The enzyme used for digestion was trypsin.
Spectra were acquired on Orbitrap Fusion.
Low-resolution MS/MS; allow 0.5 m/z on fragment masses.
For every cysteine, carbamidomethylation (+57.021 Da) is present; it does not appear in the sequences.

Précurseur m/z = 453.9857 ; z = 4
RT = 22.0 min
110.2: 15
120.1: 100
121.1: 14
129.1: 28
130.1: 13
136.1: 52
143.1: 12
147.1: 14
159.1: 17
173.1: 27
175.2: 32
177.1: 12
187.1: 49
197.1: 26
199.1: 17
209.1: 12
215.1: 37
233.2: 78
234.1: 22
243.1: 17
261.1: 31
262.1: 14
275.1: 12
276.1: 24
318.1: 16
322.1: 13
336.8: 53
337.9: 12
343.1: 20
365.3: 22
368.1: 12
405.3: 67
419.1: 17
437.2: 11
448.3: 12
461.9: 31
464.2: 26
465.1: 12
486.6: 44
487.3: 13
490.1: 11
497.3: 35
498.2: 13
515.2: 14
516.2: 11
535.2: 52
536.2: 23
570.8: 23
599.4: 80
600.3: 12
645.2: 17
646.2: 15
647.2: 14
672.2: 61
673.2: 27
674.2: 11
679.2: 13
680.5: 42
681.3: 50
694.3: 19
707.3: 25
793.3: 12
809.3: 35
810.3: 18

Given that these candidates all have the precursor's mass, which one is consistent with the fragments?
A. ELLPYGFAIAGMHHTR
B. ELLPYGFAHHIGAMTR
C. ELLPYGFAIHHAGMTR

C, peptide ELLPYGFAIHHAGMTR. Matched b and y ions per candidate: 13 for A, 13 for B and 15 for C.

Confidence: confident
Explained peaks:
| m/z | ion |
|---|---|
| 120.1 | immonium F |
| 136.1 | immonium Y |
| 175.2 | y1 |
| 215.1 | a2 |
| 243.1 | b2 |
| 276.1 | y2 |
| 336.8 | y6²⁺ |
| 405.3 | y7²⁺ |
| 437.2 | b8-H2O²⁺ |
| 461.9 | y8²⁺ |
| 464.2 | y4 |
| 486.6 | y13³⁺ |
| 497.3 | y9²⁺ |
| 535.2 | y5 |
| 536.2 | y5 13C |
| 570.8 | y10²⁺ |
| 599.4 | y11²⁺ |
| 672.2 | y6 |
| 681.3 | y12²⁺ |
| 809.3 | y7 |
| 810.3 | y7 13C |